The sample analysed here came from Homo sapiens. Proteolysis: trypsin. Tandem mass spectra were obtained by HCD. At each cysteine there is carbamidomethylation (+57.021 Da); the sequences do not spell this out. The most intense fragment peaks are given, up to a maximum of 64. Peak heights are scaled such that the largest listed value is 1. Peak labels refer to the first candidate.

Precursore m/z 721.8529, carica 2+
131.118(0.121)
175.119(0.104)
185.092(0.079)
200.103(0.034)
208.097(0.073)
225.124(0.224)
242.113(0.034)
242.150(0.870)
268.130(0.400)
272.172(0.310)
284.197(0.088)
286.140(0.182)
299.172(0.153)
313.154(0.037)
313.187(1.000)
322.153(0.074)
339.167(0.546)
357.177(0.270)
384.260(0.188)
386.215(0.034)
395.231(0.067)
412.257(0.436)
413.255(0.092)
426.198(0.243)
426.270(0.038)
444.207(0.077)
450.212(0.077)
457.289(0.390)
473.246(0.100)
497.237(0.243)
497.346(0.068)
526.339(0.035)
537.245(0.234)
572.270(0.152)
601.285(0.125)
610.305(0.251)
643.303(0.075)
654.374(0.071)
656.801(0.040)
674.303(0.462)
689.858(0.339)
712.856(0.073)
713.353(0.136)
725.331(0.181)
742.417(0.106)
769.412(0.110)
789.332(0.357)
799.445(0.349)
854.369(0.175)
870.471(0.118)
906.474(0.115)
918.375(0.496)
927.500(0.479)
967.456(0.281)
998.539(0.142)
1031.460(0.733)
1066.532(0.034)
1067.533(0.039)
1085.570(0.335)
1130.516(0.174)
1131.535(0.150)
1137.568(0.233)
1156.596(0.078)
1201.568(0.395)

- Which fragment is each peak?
  175.119 y1, 322.153 y2, 450.212 y3, 537.245 y4, 674.303 y5, 789.332 y6, 918.375 y7, 1031.460 y8, 1130.516 y9, 1201.568 y10, 601.285 y10 2+, 242.150 b2, 313.187 b3, 412.257 b4, 654.374 b6, 769.412 b7, 906.474 b8, 386.215 y3-CH4SO, 473.246 y4-CH4SO, 610.305 y5-CH4SO, 725.331 y6-CH4SO, 967.456 y8-CH4SO, 1066.532 y9-CH4SO, 1137.568 y10-CH4SO, 656.801 y11-NH3 2+, 225.124 b2-NH3, 395.231 b4-NH3, 384.260 a4, 689.858 precursor-CH4SO 2+, 712.856 precursor-H2O 2+, 713.353 precursor-NH3 2+, 200.103 int(QA), 284.197 int(AVL), 299.172 int(QAV), 1067.533 y9-CH4SO M+1

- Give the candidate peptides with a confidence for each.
  IQAVLEDHSQM(+15.99)R
How sure: 0.90

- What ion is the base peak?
  Ion: b3. m/z: 313.187. Corresponds to the first 3 residues (IQA), charge 1+.

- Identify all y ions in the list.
  y1, y2, y3, y4, y5, y6, y7, y8, y9 and y10.

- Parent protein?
  Telomerase-binding protein EST1A (SMG6, Q86US8), residues 1226 to 1237.